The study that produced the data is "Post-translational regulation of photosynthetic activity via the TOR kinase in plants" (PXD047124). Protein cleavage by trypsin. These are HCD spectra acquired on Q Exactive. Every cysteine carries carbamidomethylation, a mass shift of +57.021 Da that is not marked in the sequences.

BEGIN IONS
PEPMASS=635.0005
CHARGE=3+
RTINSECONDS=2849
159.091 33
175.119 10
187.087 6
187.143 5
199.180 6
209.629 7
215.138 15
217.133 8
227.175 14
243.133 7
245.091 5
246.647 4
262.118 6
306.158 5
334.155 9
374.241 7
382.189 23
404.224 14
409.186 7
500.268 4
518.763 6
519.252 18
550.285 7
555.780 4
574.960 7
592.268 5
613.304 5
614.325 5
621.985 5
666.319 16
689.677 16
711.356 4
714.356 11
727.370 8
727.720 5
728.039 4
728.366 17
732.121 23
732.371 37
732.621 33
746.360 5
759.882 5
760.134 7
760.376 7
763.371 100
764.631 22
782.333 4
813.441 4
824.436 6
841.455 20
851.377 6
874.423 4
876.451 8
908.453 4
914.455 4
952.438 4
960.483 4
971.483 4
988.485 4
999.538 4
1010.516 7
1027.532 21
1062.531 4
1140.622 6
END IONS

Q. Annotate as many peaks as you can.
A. 763.371 = y7 | 159.091 = Imm-W | 382.189 = y7^2+ | 1027.532 = b8 | 841.455 = b7 | 519.252 = y5 | 728.366 = b6 | 666.319 = y6 | 404.224 = y4 | 175.119 = y1 | 876.451 = y8 | 1010.516 = b8-NH3 | 1140.622 = b9 | 614.325 = b5 | 999.538 = a8 | 1062.531 = y9

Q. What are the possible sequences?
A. KEGLWNLWIPFDSAAR (prob. 0.99)

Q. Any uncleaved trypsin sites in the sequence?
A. Yes, 1: after K1.

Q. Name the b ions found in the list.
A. b5, b6, b7, b8 and b9.